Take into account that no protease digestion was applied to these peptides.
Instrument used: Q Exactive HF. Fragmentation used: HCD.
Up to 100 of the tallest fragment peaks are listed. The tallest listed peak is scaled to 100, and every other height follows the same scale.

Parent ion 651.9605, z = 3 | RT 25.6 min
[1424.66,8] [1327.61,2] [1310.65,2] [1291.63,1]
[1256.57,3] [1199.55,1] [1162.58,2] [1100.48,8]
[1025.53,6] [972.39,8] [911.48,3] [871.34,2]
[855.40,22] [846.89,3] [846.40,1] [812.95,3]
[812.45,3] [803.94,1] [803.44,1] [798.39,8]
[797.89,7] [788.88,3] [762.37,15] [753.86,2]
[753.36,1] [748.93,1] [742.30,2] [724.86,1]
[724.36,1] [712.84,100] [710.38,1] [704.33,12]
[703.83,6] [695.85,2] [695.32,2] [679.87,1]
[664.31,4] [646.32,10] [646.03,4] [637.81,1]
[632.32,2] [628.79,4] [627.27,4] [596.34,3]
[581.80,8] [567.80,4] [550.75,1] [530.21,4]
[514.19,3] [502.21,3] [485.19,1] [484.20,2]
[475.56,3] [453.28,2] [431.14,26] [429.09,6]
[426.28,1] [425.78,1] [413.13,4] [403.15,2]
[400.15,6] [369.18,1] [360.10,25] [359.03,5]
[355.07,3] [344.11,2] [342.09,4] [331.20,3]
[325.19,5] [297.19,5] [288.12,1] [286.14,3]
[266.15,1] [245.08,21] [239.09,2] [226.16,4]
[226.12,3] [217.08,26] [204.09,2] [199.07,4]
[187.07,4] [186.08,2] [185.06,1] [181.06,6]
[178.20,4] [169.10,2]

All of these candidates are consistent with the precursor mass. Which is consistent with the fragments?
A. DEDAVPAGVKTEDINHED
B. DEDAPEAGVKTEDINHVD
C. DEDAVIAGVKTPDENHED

A, which is DEDAVPAGVKTEDINHED.

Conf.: 99%
Identified fragments:
m/z 169.10: internal-PA
m/z 187.07: internal-DA
m/z 217.08: a2+
m/z 226.12: internal-PAG
m/z 245.08: b2+
m/z 286.14: internal-DAV
m/z 325.19: internal-VPAG
m/z 342.09: b3-H2O+
m/z 360.10: b3+
m/z 400.15: y3+
m/z 403.15: a4+
m/z 413.13: b4-H2O+
m/z 431.14: b4+
m/z 453.28: internal-PAGVK
m/z 502.21: a5+
m/z 514.19: y4+
m/z 530.21: b5+
m/z 550.75: y9++
m/z 628.79: y11++
m/z 664.31: b13++
m/z 703.83: y13-H2O++
m/z 704.33: y13-NH3++
m/z 712.84: y13++
m/z 742.30: y6+
m/z 753.36: y14-H2O++
m/z 753.86: y14-NH3++
m/z 762.37: y14++
m/z 788.88: y15-H2O++
m/z 797.89: y15++
m/z 798.39: y15++ isotope
m/z 846.40: b16++
m/z 846.89: y16-NH3++
m/z 855.40: y16++
m/z 871.34: y7+
m/z 972.39: y8+
m/z 1100.48: y9+
m/z 1199.55: y10+
m/z 1256.57: y11+
m/z 1327.61: b13+
m/z 1424.66: y13+